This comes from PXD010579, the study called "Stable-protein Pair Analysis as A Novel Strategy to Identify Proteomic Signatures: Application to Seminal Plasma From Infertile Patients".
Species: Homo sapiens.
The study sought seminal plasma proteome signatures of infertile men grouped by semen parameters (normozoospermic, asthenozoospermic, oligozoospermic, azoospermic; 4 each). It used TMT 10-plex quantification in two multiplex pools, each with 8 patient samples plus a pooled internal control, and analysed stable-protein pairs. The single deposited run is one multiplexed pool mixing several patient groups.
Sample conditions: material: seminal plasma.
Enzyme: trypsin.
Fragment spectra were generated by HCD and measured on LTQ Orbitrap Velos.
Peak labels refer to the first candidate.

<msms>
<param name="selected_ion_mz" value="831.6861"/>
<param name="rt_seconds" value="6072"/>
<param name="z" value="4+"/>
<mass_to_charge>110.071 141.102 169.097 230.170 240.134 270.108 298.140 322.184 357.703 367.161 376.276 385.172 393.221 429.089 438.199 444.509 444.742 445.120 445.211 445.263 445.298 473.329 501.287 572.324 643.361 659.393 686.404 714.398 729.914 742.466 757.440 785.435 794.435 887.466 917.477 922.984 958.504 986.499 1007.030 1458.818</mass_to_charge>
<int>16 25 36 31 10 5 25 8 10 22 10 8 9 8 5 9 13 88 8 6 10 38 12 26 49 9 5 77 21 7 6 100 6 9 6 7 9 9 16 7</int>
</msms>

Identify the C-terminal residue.
K, that is, lysine.

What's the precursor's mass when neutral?
Computed: 3322.715 Da. Method: (m/z − 1.00728) × 4.

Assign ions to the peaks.
376.276 -> y1, 473.329 -> y2, 659.393 -> y4, 917.477 -> y6, 1458.818 -> y9, 729.914 -> y9(2+), 794.435 -> y10(2+), 887.466 -> y12(2+), 922.984 -> y13(2+), 958.504 -> y14(2+), 1007.030 -> y15(2+), 501.287 -> b3, 572.324 -> b4, 643.361 -> b5, 714.398 -> b6, 785.435 -> b7, 686.404 -> a6, 757.440 -> a7, 141.102 -> int. AP-CO, 169.097 -> int. AP, 240.134 -> int. AAP, 298.140 -> int. PAE, 385.172 -> int. PAES, 445.298 -> int. SK[TMT6plex], 230.170 -> whole tag

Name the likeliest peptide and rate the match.
[TMT6plex]-AAEAAAAPAESAAPAAGEEPSK[TMT6plex]EEGEPK[TMT6plex] (prob. 99%)

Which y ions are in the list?
y1, y2, y4, y6, y9, y10, y12, y13, y14 and y15.

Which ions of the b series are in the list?
b3, b4, b5, b6 and b7.